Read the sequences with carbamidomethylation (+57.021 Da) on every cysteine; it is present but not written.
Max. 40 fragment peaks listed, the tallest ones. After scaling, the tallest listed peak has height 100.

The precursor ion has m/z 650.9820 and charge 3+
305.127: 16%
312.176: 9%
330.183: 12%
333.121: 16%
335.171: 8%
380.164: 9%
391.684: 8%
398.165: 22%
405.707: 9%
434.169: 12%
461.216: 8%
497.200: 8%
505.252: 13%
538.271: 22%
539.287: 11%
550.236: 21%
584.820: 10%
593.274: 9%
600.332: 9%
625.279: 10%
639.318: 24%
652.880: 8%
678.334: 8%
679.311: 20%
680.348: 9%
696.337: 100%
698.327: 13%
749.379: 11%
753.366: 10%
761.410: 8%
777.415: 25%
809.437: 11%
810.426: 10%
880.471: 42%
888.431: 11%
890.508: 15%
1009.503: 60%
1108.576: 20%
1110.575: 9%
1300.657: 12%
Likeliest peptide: SNMIFSYVEAIGTPEHR
Probability: 0.99
Other contenders: none close
Modifications: none | Chemical formula: C86H131N23O27S | Calculated monoisotopic mass: 1949.9305 Da | Explained intensity: 57% | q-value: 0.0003 | Protein: Thioredoxin domain-containing protein 16 (Txndc16, Q7TN22) | Location: 159-175 | Protein's organism: Mus musculus | Order taken from the database: S1-M3, S6-Y7, P14-E15, H16-R17
Annotated peaks: 312.176 (y2), 538.271 (y4), 639.318 (y5), 696.337 (y6), 809.437 (y7), 880.471 (y8), 1009.503 (y9), 505.252 (y9^2+), 1108.576 (y10), 753.366 (y13^2+), 333.121 (b3), 593.274 (b5), 678.334 (y6-18), 679.311 (y6-17), 305.127 (a3)

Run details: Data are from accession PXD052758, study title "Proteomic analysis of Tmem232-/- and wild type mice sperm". The analysed material came from Mus musculus. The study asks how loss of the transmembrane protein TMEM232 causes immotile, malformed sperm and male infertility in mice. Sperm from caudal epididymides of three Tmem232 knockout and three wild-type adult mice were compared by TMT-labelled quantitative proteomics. Sample conditions: material: sperm from caudal epididymis; time: 8 weeks old; multiplexed genotypes: Tmem232 knockout and wild type. enzyme=trypsin. Instrument = timsTOF Pro. Note that fragments of known charge are reported as if singly charged.